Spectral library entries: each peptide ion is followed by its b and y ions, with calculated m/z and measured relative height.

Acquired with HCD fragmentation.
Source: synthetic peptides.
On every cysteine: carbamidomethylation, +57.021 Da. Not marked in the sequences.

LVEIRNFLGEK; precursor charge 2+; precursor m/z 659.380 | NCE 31
1204.668 = 80 <y10>, 1171.647 = 480 <b10>, 1105.600 = 440 <y9>, 1042.604 = 310 <b9>, 985.583 = 400 <b8>,
976.557 = 160 <y8>, 872.499 = 230 <b7>, 863.473 = 130 <y7>, 725.430 = 100 <b6>, 707.372 = 90 <y6>,
611.388 = 80 <b5>, 602.838 = 370 <y10(2+)>, 593.329 = 60 <y5>, 553.304 = 300 <y9(2+)>, 488.782 = 440 <y8(2+)>,
446.261 = 160 <y4>, 432.240 = 130 <y7(2+)>, 342.202 = 150 <b3>, 333.177 = 639 <y3>, 276.155 = 210 <y2>,
213.160 = 519 <b2>, 147.113 = 999 <y1>

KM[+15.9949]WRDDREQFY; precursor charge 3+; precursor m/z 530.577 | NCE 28
857.379 = 83 <y6>, 742.352 = 83 <y5>, 731.314 = 999 <y10(2+)>, 704.825 = 444 <b10(2+)>, 657.797 = 500 <y9(2+)>,
631.291 = 305 <b9(2+)>, 567.261 = 83 <b8(2+)>, 564.757 = 55 <y8(2+)>, 424.690 = 28 <b6(2+)>, 367.176 = 83 <b5(2+)>,
329.150 = 111 <y2>, 182.081 = 527 <y1>

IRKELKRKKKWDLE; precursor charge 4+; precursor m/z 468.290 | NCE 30
805.504 = 20 <b12(2+)>, 672.411 = 10 <y10(2+)>, 615.870 = 10 <y9(2+)>, 590.904 = 10 <b9(2+)>, 586.356 = 20 <y13(3+)>,
575.033 = 999 <b13(3+)>, 537.339 = 360 <b12(3+)>, 527.330 = 70 <b4>, 498.996 = 30 <b11(3+)>, 448.610 = 50 <y10(3+)>,
398.287 = 20 <b3>, 264.169 = 10 <b4(2+)>, 261.145 = 50 <y2>, 148.060 = 300 <y1>

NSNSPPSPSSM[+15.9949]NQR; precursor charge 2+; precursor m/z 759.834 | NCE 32
1203.542 = 60 <y11>, 1116.510 = 360 <y10>, 1019.457 = 260 <y9>, 922.405 = 50 <y8>, 835.373 = 240 <y7>,
684.295 = 30 <b7>, 651.288 = 30 <y5>, 602.275 = 40 <y11(2+)>, 564.256 = 10 <y4>, 558.759 = 999 <y10(2+)>,
510.232 = 70 <y9(2+)>, 500.210 = 10 <b5>, 461.706 = 20 <y8(2+)>, 418.190 = 20 <y7(2+)>, 417.220 = 20 <y3>,
403.157 = 130 <b4>, 316.125 = 60 <b3>, 202.082 = 180 <b2>, 175.119 = 20 <y1>

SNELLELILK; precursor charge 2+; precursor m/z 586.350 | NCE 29
970.618 = 440 <y8>, 841.576 = 539 <y7>, 799.420 = 20 <b7>, 728.492 = 999 <y6>, 686.336 = 20 <b6>,
615.408 = 400 <y5>, 557.293 = 20 <b5>, 486.365 = 170 <y4>, 444.209 = 100 <b4>, 373.281 = 120 <y3>,
364.749 = 20 <y6(2+)>, 331.125 = 490 <b3>, 260.197 = 200 <y2>, 202.082 = 639 <b2>, 147.113 = 120 <y1>

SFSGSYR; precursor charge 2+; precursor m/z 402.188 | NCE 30
716.336 = 20 <y6>, 569.268 = 999 <y5>, 482.236 = 150 <y4>, 425.214 = 30 <y3>, 338.182 = 20 <y2>,
235.108 = 110 <b2>, 175.119 = 90 <y1>

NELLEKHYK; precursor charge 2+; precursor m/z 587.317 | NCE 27
1059.583 = 20 <y8>, 1027.521 = 150 <b8>, 930.541 = 619 <y7>, 864.457 = 50 <b7>, 817.457 = 739 <y6>,
727.398 = 30 <b6>, 704.373 = 450 <y5>, 599.304 = 120 <b5>, 575.330 = 320 <y4>, 530.295 = 250 <y8(2+)>,
514.264 = 120 <b8(2+)>, 470.261 = 140 <b4>, 465.774 = 619 <y7(2+)>, 447.235 = 350 <y3>, 432.732 = 50 <b7(2+)>,
409.232 = 40 <y6(2+)>, 357.177 = 679 <b3>, 310.176 = 370 <y2>, 244.093 = 999 <b2>, 147.113 = 230 <y1>

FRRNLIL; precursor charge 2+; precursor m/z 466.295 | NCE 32
687.405 = 100 <b5>, 628.414 = 300 <y5>, 574.321 = 67 <b4>, 460.278 = 100 <b3>, 400.748 = 733 <b6(2+)>,
392.761 = 133 <y6(2+)>, 344.206 = 966 <b5(2+)>, 304.177 = 100 <b2>, 287.664 = 999 <b4(2+)>, 245.186 = 366 <y2>,
132.102 = 766 <y1>